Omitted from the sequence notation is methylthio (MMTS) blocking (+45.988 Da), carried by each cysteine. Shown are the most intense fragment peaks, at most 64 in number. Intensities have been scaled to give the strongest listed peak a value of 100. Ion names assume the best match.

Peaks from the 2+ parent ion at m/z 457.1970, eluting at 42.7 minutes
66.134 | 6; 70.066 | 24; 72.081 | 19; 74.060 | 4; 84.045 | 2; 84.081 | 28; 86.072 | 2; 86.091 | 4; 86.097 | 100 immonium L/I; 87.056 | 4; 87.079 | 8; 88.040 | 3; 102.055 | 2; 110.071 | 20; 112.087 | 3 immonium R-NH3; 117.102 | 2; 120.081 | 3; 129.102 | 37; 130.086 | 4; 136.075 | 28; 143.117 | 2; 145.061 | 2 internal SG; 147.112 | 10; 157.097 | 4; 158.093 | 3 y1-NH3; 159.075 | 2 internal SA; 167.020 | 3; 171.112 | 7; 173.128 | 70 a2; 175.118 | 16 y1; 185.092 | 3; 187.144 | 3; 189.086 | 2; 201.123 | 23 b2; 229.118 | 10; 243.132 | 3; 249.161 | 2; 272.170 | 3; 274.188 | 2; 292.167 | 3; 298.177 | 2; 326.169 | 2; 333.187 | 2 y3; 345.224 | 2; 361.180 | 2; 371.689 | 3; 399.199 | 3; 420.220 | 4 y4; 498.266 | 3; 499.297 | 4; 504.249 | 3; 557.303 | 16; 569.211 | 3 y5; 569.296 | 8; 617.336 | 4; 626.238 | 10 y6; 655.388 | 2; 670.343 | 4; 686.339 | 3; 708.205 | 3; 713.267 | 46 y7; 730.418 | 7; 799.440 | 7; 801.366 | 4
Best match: SLSGCSASR, 0.99
Modified residues: only the fixed ones; Formula: C33H60N12O14S2; Monoisotopic mass: 912.3793 Da; Precursor mass error: +0.1 ppm; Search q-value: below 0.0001; Taxon: Saccharomyces cerevisiae

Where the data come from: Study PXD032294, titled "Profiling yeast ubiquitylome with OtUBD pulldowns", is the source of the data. Sampled organism(s): Saccharomyces cerevisiae. Recorded for this sample: material: whole cell lysate, affinity pulldown eluate; medium: YPD; time: mid-exponential phase. Protease: trypsin. Run on Q Exactive.